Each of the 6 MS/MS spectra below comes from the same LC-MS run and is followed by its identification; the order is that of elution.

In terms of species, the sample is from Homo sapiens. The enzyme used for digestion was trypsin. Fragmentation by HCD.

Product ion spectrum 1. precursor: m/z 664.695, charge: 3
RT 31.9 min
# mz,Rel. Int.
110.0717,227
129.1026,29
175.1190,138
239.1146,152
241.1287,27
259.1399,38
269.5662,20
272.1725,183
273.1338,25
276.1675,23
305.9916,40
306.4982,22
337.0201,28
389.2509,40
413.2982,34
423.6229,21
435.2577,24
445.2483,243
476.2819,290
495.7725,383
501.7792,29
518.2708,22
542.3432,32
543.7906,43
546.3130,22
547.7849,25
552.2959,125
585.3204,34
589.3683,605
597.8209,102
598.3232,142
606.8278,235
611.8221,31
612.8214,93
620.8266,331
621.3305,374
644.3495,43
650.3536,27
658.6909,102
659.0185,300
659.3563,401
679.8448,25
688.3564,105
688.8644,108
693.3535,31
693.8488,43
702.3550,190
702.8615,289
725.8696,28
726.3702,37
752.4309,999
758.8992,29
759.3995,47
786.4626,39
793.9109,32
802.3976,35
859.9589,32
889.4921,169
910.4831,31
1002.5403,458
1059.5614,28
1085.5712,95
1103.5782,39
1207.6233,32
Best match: KKREPFTDTHYLSLTR - 99%
Calculated monoisotopic mass: 1991.0589 Da
Observed mass: 1991.063 Da
Order taken from the database: P5-F6, T7-D8
Annotation: [(110.07, "imm(H)"), (129.10, "b2(2+)"), (175.12, "y1"), (239.11, "TH internal"), (259.14, "y2-17"), (276.17, "y2"), (389.25, "y3"), (413.30, "b3"), (435.26, "b7-18(2+)"), (445.25, "y7(2+)"), (476.28, "y4"), (495.77, "y8(2+)"), (542.34, "b4"), (552.30, "b9(2+)"), (589.37, "y5"), (611.82, "b10-18(2+)"), (620.83, "b10(2+)"), (621.33, "b10(2+)+i"), (658.69, "p-18(3+)"), (659.02, "p-17(3+)"), (659.36, "p-17(3+)+i"), (693.35, "b11-18(2+)"), (693.85, "b11-17(2+)"), (702.36, "b11(2+)"), (702.86, "b11(2+)+i"), (725.87, "y12(2+)"), (726.37, "y12(2+)+i"), (752.43, "y6"), (758.90, "b12(2+)"), (759.40, "b12(2+)+i"), (786.46, "b6"), (889.49, "y7"), (1002.54, "b8"), (1085.57, "b9-18"), (1103.58, "b9")]

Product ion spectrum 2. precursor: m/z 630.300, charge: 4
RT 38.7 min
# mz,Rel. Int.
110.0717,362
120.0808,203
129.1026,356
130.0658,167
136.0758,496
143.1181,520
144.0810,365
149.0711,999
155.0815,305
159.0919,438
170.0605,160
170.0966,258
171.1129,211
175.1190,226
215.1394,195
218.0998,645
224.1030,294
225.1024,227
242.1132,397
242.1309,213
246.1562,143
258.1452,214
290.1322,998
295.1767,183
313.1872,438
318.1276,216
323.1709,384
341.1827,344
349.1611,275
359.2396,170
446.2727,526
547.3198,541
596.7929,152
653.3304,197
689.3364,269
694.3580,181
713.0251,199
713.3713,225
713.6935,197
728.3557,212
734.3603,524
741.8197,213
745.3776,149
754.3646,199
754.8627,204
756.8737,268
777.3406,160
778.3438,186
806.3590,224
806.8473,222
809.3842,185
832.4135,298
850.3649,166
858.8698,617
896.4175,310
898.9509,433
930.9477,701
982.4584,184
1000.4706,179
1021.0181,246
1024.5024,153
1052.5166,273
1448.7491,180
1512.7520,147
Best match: WMPGSVPNHPKYDISDM[Oxidation]TSIAR - 99%
Calculated monoisotopic mass: 2517.1781 Da
Observed mass: 2517.171 Da
Order taken from the database: W1-M2, G4-V6, P7-H9, P10-I14
Annotation: [(110.07, "imm(H)"), (136.08, "imm(Y)"), (159.09, "imm(W)"), (175.12, "y1"), (224.10, "PGS-18 internal"), (242.11, "PGS internal"), (246.16, "y2"), (290.13, "a2"), (318.13, "b2"), (341.18, "PGSV internal"), (349.16, "PNH internal"), (359.24, "y3"), (446.27, "y4"), (547.32, "y5"), (694.36, "y6"), (734.36, "y20(3+)"), (756.87, "y13(2+)"), (809.38, "y7"), (832.41, "y8-64"), (896.42, "y8"), (898.95, "y16-64(2+)"), (930.95, "y16(2+)"), (1052.52, "y19(2+)"), (1448.75, "y13-64"), (1512.75, "y13")]

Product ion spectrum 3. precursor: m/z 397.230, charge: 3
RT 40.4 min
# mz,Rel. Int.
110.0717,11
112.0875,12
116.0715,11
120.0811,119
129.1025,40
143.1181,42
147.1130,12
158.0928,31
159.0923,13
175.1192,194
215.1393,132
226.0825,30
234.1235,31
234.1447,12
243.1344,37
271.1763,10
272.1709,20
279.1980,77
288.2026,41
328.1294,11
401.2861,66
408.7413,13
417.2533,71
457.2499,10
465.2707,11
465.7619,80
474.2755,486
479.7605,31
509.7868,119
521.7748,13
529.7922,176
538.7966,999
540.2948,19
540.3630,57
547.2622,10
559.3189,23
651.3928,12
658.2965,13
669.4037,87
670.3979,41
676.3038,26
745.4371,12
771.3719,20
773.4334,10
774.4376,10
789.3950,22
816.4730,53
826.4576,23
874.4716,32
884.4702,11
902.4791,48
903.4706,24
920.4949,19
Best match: IENFERLLR - 99%
Calculated monoisotopic mass: 1188.6615 Da
Observed mass: 1188.668 Da
Order taken from the database: F4-E5
Annotation: [(112.09, "imm(R-17)"), (120.08, "imm(F)"), (158.09, "y1-17"), (175.12, "y1"), (215.14, "a2"), (243.13, "b2"), (271.18, "y2-17"), (279.20, "y4(2+)"), (288.20, "y2"), (401.29, "y3"), (408.74, "y6-17(2+)"), (417.25, "y6(2+)"), (465.27, "y7-18(2+)"), (465.76, "y7-17(2+)"), (474.28, "y7(2+)"), (529.79, "y8-18(2+)"), (538.80, "y8(2+)"), (540.36, "y4-17"), (547.26, "NFER internal"), (669.40, "y5-17"), (771.37, "b6-18"), (789.40, "b6"), (816.47, "y6-17"), (884.47, "b7-18"), (902.48, "b7")]

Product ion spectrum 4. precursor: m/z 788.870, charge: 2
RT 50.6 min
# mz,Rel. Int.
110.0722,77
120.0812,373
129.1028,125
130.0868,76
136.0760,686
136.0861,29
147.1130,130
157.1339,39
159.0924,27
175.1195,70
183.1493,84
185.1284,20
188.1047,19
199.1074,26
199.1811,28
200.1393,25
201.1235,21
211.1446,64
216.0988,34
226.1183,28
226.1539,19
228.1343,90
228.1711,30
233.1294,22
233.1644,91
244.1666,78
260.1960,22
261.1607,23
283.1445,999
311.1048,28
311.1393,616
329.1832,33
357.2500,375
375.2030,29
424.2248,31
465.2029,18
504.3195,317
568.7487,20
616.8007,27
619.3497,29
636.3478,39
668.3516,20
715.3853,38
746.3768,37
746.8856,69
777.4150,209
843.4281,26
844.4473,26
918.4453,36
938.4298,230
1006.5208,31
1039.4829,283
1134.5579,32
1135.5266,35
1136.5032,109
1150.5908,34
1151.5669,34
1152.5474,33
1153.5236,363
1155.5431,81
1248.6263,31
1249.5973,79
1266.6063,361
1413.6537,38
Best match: YFLN[Deamidated]TC[Carbamidomethyl]GTDFPIK - 99%
Calculated monoisotopic mass: 1575.7279 Da
Observed mass: 1575.725 Da
Order taken from the database: Y1-F2, N4-C6, G7-T8
Annotation: [(120.08, "imm(F)"), (129.10, "y1-18"), (130.09, "y1-17"), (136.08, "imm(Y)"), (147.11, "y1"), (183.15, "PI-28 internal"), (211.14, "PI internal"), (233.16, "FL-28 internal"), (260.20, "y2"), (261.16, "FL internal"), (283.14, "a2"), (311.14, "b2"), (357.25, "y3"), (424.22, "b3"), (504.32, "y4"), (568.75, "y10-17(2+)"), (619.35, "y5"), (777.42, "y7"), (1136.50, "y10-17"), (1153.52, "y10"), (1266.61, "y11")]

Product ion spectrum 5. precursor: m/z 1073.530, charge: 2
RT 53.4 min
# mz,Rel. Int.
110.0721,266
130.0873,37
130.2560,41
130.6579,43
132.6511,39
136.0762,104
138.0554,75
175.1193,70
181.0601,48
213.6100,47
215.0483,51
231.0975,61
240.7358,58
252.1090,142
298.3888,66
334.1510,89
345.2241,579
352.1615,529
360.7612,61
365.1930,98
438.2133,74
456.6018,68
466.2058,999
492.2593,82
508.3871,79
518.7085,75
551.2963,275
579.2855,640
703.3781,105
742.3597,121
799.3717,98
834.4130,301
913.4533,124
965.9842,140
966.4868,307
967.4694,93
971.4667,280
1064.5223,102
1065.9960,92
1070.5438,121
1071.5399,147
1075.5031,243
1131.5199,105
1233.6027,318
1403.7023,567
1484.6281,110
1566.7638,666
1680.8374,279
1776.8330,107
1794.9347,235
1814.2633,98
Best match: DVHNIYGLYVHMATADGLR with an M+1 precursor - 90%
Calculated monoisotopic mass: 2144.0473 Da
Observed mass: 2145.045 Da (M+1 peak)
Order taken from the database: D1-V2, A13-D16, G17-L18
Annotation: [(110.07, "imm(H)"), (136.08, "imm(Y)"), (175.12, "y1"), (252.11, "HN internal"), (334.15, "b3-18"), (345.22, "y3"), (352.16, "b3"), (365.19, "HNI internal"), (466.21, "b4"), (551.30, "a5"), (579.29, "b5"), (703.38, "y7"), (742.36, "b6"), (799.37, "b7"), (834.41, "y8"), (965.98, "y17(2+)"), (966.49, "y17(2+)+i"), (971.47, "y9"), (1064.52, "p-17(2+)"), (1070.54, "y10"), (1071.54, "y10+i"), (1075.50, "b9"), (1233.60, "y11"), (1403.70, "y13"), (1566.76, "y14")]

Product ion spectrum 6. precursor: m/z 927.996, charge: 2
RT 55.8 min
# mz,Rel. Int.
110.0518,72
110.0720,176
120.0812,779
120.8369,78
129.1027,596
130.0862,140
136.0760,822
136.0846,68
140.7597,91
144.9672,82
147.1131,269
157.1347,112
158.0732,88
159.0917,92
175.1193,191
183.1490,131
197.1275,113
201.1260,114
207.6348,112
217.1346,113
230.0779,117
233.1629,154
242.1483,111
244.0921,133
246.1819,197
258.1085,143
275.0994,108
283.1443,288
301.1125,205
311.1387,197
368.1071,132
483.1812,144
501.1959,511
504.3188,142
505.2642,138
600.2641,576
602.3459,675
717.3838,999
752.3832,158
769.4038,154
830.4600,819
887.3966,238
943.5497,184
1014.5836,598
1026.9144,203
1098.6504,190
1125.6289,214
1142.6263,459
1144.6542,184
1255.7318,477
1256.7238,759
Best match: GDQEAVLQAILN[Deamidated]NLEVK - 90%; else GDQEAVLQAILNN[Deamidated]LEVK - 5%
Calculated monoisotopic mass: 1853.9735 Da
Observed mass: 1853.977 Da
Order taken from the database: G1-Q3, E4-A5, L7-Q8, N13-E15
Annotation (top candidate): [(129.10, "y1-18"), (130.09, "y1-17"), (147.11, "y1"), (230.08, "N[Deamidated]N internal"), (242.15, "LQ internal"), (244.09, "DQ internal"), (246.18, "y2"), (258.11, "QE internal"), (301.11, "b3"), (483.18, "b5-18"), (501.20, "b5"), (600.26, "b6"), (602.35, "y5"), (717.38, "y6"), (830.46, "y7"), (943.55, "y8"), (1014.58, "y9"), (1125.63, "y10-17"), (1255.73, "y11")]